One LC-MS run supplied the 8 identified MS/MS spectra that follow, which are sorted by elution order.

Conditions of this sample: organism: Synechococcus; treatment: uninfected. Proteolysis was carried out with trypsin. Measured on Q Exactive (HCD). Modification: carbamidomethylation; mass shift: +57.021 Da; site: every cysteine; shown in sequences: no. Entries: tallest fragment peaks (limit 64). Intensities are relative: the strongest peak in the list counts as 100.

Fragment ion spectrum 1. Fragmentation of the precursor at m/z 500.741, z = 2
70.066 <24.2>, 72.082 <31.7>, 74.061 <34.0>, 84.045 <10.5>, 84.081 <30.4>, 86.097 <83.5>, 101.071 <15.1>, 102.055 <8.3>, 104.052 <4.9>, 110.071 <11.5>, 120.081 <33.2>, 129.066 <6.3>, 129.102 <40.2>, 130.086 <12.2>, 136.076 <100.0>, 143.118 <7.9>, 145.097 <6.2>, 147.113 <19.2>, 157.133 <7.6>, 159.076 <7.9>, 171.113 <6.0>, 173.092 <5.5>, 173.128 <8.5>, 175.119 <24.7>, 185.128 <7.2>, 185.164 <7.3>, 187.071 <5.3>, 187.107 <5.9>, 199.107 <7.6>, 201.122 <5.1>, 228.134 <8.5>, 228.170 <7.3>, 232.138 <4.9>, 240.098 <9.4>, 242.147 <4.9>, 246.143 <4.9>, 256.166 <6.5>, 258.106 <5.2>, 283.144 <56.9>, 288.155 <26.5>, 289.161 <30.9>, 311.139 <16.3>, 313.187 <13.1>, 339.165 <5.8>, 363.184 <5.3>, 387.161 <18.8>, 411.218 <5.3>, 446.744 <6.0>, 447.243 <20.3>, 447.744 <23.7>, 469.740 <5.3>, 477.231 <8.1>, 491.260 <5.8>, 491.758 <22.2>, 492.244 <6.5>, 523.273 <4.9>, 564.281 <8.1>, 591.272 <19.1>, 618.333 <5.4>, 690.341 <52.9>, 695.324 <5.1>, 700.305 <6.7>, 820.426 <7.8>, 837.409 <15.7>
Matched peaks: 72.082 immonium V; 84.045 immonium E-H2O; 84.081 immonium K-NH3; 102.055 immonium E; 120.081 immonium F; 129.102 y1-H2O; 130.086 y1-NH3; 136.076 immonium Y; 147.113 y1; 283.144 a2; 311.139 b2; 363.184 y3; 477.231 y4; 591.272 y5; 690.341 y6; 837.409 y7
Proposed peptide: YFVNNSEK [0.99]
PTMs: none | Intensity explained: 45% | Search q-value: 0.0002

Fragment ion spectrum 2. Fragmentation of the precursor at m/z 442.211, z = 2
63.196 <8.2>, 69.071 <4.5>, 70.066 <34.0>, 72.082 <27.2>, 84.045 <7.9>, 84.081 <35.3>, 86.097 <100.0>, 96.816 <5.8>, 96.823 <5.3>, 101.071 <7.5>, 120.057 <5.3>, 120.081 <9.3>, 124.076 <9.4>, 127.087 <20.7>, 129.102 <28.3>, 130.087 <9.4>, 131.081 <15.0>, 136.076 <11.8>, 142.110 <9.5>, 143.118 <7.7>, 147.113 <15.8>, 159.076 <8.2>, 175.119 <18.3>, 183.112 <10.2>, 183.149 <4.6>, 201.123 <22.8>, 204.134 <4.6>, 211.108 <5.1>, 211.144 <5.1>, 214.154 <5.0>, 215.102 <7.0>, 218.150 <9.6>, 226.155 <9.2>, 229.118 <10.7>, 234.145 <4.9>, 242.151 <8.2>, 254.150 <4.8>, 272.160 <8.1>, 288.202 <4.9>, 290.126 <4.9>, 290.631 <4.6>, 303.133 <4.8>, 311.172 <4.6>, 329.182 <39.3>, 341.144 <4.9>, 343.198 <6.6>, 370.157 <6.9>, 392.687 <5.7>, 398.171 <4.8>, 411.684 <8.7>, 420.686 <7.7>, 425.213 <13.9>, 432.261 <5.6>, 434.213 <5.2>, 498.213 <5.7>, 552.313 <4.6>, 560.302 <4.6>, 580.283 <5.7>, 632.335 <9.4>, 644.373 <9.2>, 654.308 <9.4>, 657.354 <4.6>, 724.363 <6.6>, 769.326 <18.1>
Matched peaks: 70.066 immonium P; 72.082 immonium V; 84.045 a1; 84.081 immonium K-NH3; 101.071 immonium Q; 129.102 y1-H2O; 130.087 y1-NH3; 147.113 y1; 201.123 y2-NH3; 218.150 y2; 329.182 y6(2+); 341.144 int(PEN); 560.302 y5; 657.354 y6
Proposed peptide: [Gln->pyro-Glu]-QDPENVAK [0.98]
PTMs: cyclisation to pyroglutamate on the N-terminus | Intensity explained: 34% | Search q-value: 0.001

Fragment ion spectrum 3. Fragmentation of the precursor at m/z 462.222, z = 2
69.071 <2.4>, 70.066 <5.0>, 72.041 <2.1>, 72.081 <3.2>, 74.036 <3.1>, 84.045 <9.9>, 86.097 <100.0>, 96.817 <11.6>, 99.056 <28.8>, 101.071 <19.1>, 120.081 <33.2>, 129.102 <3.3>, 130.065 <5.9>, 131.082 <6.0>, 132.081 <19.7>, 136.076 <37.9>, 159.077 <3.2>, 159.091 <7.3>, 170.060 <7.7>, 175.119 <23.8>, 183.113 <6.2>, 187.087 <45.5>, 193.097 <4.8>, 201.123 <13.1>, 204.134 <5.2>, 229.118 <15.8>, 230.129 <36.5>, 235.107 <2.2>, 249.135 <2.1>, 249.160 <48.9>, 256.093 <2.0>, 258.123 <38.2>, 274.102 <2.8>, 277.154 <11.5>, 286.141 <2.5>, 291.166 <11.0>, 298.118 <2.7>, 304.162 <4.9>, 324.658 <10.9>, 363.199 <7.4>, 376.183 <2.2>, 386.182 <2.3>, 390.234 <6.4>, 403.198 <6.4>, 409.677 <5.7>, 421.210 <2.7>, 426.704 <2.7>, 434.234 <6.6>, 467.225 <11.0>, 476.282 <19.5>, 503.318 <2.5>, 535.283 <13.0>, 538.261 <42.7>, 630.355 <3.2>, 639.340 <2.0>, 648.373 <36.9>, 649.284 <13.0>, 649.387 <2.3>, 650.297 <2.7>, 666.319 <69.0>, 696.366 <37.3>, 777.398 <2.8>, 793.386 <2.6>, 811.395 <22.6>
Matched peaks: 84.045 immonium E-H2O; 101.071 immonium Q; 136.076 immonium Y; 159.091 immonium W; 175.119 y1; 230.129 a2; 258.123 b2; 304.162 y2; 324.658 y5-H2O(2+); 386.182 b3; 426.704 y6(2+); 467.225 y3; 538.261 y4; 666.319 y5
Proposed peptide: AWQAYER [0.99]
PTMs: none | Intensity explained: 34% | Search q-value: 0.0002

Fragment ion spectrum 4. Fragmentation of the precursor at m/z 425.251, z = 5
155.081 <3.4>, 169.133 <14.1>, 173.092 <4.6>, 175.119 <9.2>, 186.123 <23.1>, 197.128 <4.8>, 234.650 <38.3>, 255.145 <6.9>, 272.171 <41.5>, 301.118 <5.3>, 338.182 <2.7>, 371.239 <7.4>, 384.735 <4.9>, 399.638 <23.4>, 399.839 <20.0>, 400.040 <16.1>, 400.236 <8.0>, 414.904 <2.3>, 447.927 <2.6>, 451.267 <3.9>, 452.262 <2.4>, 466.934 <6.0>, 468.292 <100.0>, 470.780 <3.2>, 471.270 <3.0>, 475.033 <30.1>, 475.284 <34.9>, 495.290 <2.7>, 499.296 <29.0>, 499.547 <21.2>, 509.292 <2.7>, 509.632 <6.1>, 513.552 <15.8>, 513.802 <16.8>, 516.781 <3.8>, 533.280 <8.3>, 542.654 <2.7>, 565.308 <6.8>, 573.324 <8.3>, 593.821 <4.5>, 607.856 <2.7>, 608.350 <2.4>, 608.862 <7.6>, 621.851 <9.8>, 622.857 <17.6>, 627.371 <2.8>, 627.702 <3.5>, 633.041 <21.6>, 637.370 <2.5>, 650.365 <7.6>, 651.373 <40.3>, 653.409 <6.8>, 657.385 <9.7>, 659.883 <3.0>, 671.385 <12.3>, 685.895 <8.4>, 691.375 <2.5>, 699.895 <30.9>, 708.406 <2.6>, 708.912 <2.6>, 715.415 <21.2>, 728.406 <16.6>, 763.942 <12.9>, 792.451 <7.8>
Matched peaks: 175.119 y1; 186.123 y3(2+); 234.650 y4(2+); 255.145 y2-NH3; 272.171 y2; 371.239 y3; 399.638 y18(5+); 399.839 y18(5+) iso1; 400.040 y18(5+) iso2; 451.267 y4-NH3; 452.262 int(PPTR); 468.292 y4; 633.041 y17(3+); 650.365 int(PPTRPT); 653.409 y6
Proposed peptide: AGPPTRPTPRPELVGKPVPR [0.90]
PTMs: none | Intensity explained: 41% | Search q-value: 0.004

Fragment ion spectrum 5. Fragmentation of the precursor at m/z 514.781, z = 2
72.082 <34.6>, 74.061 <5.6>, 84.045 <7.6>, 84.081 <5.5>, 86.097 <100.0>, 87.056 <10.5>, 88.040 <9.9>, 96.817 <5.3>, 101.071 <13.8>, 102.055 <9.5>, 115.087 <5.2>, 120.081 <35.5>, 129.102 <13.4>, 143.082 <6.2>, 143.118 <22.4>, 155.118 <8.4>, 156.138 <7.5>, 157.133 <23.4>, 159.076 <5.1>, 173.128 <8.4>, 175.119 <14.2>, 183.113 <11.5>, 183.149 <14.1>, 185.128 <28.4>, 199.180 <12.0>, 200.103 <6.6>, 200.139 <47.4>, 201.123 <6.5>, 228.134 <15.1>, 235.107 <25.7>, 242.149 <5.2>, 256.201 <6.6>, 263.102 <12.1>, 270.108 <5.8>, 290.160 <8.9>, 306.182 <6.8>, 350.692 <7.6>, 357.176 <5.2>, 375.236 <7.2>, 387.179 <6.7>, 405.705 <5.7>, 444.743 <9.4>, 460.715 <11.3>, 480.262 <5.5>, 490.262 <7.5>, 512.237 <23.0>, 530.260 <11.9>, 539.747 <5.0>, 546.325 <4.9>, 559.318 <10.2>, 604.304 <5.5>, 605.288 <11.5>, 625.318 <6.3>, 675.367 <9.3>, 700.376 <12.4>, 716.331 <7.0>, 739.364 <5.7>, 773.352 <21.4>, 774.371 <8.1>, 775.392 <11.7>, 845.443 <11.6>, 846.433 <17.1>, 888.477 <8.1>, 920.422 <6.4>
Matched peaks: 84.045 immonium Q-NH3; 86.097 immonium L/I; 101.071 immonium Q; 173.128 a2; 175.119 y1; 183.113 b2-H2O; 201.123 b2; 350.692 y6(2+); 700.376 y6
Proposed peptide: SLQPPAPYR [0.90]
PTMs: none | Intensity explained: 22% | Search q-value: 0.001

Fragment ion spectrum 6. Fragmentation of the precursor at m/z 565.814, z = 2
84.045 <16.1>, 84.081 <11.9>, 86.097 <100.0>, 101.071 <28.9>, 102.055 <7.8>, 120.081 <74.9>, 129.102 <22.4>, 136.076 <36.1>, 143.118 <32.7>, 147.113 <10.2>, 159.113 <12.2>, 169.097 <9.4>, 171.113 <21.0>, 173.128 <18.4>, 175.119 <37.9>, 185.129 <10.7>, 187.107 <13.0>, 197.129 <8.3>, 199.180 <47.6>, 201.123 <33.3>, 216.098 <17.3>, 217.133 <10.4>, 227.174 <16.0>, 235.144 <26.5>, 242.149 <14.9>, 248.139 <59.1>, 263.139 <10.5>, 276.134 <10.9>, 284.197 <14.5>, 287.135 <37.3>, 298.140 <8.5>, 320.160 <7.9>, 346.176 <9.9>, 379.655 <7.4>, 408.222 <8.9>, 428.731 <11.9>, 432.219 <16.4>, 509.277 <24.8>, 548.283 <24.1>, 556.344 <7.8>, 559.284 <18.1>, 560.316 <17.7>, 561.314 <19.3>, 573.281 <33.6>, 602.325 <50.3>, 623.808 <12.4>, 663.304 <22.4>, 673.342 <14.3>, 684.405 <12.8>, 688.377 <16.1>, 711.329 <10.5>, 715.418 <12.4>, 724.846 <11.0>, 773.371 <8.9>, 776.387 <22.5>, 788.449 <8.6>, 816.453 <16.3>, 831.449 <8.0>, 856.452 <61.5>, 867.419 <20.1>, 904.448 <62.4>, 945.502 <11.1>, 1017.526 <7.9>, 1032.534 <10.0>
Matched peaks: 84.045 immonium E-H2O; 86.097 immonium L/I; 102.055 immonium E; 175.119 y1; 199.180 a2; 227.174 b2; 242.149 int(LGA); 284.197 b3; 287.135 y2-NH3; 509.277 y10(2+); 663.304 y6; 776.387 y7; 904.448 y9; 1017.526 y10
Proposed peptide: LLGALSNASER [0.99]
PTMs: none | Intensity explained: 31% | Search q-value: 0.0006

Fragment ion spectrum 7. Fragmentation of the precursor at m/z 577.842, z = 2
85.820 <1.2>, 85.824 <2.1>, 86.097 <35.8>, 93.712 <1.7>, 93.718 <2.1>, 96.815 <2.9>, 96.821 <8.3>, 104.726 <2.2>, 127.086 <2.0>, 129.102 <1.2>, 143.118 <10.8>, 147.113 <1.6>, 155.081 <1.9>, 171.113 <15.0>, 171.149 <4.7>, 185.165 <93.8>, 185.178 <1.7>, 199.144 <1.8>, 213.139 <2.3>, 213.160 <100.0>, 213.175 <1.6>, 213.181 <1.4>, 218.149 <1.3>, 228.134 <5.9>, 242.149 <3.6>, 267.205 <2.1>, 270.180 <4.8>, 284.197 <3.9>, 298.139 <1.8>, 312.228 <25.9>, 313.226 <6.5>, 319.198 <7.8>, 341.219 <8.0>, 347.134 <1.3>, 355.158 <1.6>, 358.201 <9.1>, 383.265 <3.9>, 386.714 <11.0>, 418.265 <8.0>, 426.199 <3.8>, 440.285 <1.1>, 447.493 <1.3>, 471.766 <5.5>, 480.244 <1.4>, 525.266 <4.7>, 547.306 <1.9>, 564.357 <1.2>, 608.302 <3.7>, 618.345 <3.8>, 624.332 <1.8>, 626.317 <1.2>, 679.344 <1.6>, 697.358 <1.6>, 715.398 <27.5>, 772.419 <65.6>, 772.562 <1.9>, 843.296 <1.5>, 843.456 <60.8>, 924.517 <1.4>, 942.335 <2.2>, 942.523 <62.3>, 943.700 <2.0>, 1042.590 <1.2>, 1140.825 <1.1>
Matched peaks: 86.097 immonium L/I; 127.086 int(GP-CO); 129.102 y1-H2O; 143.118 int(VA-CO); 147.113 y1; 155.081 int(GP); 171.113 int(VA); 171.149 int(VV-CO); 185.165 a2; 199.144 int(VV); 213.160 b2; 218.149 y2; 228.134 int(VAG); 270.180 int(VVA); 298.139 int(PAE); 312.228 b3; 319.198 y3; 355.158 int(GPAE); 358.201 y7(2+); 383.265 b4; 386.714 y8(2+); 418.265 y4; 440.285 b5; 471.766 y10(2+); 547.306 y5; 618.345 y6; 715.398 y7; 772.419 y8; 843.456 y9; 924.517 y10-H2O; 942.523 y10
Proposed peptide: LVVAGPAEVTAK [0.99]
PTMs: none | Intensity explained: 87% | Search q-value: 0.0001

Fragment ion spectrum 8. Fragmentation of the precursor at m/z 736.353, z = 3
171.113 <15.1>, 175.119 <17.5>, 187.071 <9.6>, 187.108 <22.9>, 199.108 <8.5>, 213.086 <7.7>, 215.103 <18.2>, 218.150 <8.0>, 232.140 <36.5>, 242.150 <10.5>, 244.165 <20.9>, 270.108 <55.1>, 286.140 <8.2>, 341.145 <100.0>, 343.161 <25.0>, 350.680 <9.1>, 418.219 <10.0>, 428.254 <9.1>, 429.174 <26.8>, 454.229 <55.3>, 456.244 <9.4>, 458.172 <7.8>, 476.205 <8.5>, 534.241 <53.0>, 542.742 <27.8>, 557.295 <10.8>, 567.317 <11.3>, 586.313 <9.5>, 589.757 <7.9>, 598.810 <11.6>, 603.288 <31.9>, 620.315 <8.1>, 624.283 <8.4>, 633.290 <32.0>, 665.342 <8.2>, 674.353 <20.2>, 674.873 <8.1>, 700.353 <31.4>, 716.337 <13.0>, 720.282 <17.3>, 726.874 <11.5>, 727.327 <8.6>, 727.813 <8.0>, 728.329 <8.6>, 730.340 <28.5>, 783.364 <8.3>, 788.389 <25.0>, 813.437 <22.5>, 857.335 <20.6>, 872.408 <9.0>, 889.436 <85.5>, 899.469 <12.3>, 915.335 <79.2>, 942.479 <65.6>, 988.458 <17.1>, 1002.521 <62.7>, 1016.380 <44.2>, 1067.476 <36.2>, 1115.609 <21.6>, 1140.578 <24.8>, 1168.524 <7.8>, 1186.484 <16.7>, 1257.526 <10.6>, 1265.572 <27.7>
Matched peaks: 175.119 y1; 232.140 y2; 350.680 b6(2+); 418.219 b3; 429.174 y7(2+); 454.229 int(NLEP); 476.205 y4; 534.241 y9(2+); 586.313 b5; 624.283 y11-H2O(2+); 633.290 y11(2+); 700.353 b6; 720.282 y6; 813.437 b7; 857.335 y7; 942.479 b8; 988.458 b17(2+); 1067.476 y9; 1140.578 b10; 1168.524 y10; 1265.572 y11
Proposed peptide: RFNPANLEPTPLHEDEDGR [0.99]
PTMs: none | Intensity explained: 37% | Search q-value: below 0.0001